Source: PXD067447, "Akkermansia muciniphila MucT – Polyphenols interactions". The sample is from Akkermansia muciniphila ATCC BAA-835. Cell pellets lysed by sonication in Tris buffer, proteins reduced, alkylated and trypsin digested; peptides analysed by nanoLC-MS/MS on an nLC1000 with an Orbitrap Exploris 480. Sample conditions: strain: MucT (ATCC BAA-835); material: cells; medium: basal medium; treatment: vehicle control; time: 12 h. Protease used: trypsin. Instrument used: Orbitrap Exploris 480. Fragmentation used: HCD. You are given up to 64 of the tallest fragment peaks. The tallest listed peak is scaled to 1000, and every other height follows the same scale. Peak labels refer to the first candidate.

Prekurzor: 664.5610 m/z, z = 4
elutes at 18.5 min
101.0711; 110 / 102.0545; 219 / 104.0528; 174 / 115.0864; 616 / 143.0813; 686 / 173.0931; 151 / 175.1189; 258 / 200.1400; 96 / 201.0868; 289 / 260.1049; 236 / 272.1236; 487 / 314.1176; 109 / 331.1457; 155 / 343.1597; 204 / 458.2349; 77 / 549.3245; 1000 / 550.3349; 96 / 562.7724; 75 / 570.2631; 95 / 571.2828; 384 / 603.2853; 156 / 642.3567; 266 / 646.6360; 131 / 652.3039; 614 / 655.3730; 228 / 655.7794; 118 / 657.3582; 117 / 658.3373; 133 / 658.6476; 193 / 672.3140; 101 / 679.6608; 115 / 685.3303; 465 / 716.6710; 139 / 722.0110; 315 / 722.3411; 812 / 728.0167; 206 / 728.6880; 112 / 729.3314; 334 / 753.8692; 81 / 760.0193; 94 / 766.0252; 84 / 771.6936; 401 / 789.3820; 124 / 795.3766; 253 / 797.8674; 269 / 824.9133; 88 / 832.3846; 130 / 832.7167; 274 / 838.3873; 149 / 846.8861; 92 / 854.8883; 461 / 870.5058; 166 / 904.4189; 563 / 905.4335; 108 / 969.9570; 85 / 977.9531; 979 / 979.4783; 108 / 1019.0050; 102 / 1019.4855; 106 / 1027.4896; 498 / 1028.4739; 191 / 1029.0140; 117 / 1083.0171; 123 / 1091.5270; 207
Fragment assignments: y1 at 175.1189; y10++ at 571.2828; y12++ at 672.3140; y13++ at 729.3314; y14++ at 797.8674; y15++ at 854.8883; y15+++ at 570.2631; y16++ at 904.4189; y16+++ at 603.2853; y17++ at 977.9531; y17+++ at 652.3039; y18++ at 1027.4896; y18+++ at 685.3303; y19++ at 1091.5270; y19+++ at 728.0167; y20+++ at 771.6936; y21+++ at 795.3766; y22+++ at 838.3873; b2 at 143.0813; b3 at 272.1236; b4 at 343.1597; y10-NH3++ at 562.7724; y19-NH3++ at 1083.0171; a2 at 115.0864; internal AE-CO at 173.0931; internal AE at 201.0868; internal MQ at 260.1049; internal AMQ at 331.1457; imm(Q) at 101.0711; imm(E) at 102.0545; imm(M) at 104.0528
Top hit: AAEAMQVFVNHNSDQGPNGHGYRR (confidence 0.99)
Molecular formula: C111H167N39O36S
Calculated monoisotopic mass: 2654.2157 Da
Precursor error: -0.3 ppm
Intensity explained: 62%
Backbone bonds with an ion: 13 of 23
From protein: Hyalurononglucosaminidase (Amuc_0052, B2ULA9)
Protein positions: 415-438
Observed mass: 2654.215 Da
Stretches of unproven order: S13-D14, Q15-R23